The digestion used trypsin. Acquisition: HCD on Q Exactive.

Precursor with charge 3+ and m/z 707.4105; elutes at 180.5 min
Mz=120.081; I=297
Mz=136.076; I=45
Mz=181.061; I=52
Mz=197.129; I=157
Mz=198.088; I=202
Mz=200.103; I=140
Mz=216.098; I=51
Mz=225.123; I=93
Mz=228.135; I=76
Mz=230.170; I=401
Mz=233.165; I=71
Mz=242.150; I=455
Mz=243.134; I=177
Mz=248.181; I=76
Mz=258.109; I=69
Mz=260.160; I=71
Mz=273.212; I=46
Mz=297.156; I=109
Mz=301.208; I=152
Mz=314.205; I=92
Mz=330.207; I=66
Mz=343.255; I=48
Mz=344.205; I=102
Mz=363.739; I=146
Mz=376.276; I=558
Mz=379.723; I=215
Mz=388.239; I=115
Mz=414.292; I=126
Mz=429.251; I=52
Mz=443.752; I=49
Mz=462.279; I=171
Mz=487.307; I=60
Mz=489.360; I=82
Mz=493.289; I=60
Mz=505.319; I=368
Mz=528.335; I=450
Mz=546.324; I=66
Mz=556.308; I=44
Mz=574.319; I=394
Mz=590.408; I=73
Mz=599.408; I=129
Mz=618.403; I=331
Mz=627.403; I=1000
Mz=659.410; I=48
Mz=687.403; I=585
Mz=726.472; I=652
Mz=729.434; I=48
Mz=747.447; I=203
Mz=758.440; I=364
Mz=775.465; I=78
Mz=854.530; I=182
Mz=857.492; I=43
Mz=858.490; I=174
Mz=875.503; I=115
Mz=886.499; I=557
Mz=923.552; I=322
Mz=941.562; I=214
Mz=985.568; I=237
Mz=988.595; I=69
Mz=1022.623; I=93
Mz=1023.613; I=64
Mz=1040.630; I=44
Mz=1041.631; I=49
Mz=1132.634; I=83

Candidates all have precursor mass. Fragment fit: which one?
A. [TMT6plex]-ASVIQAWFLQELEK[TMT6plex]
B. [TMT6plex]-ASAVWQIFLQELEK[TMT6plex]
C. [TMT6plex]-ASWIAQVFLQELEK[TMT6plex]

[TMT6plex]-ASWIAQVFLQELEK[TMT6plex], option C. Matched ions (b and y): 11 for A, 10 for B and 14 for C.

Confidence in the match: 0.99
Fragment annotation: 376.276 [y1 +K[TMT6plex]] | 505.319 [y2 +E] | 618.403 [y3 +L] | 747.447 [y4 +E] | 875.503 [y5 +Q] | 988.595 [y6 +L] | 301.208 [b1 +[TMT6plex]-A] | 388.239 [b2 +S] | 574.319 [b3 +W] | 687.403 [b4 +I] | 758.440 [b5 +A] | 886.499 [b6 +Q] | 985.568 [b7 +V] | 1132.634 [b8 +F] | 487.307 [y2-18] | 729.434 [y4-18] | 857.492 [y5-18] | 429.251 [y5-18^2] | 556.308 [b3-18] | 273.212 [a1] | 546.324 [a3] | 659.410 [a4] | 200.103 [int. AQ] | 225.123 [int. EL-18] | 228.135 [int. QV] | 242.150 [int. LQ] | 243.134 [int. EL] | 258.109 [int. QE] | 120.081 [immonium F] | 230.170 [intact tag]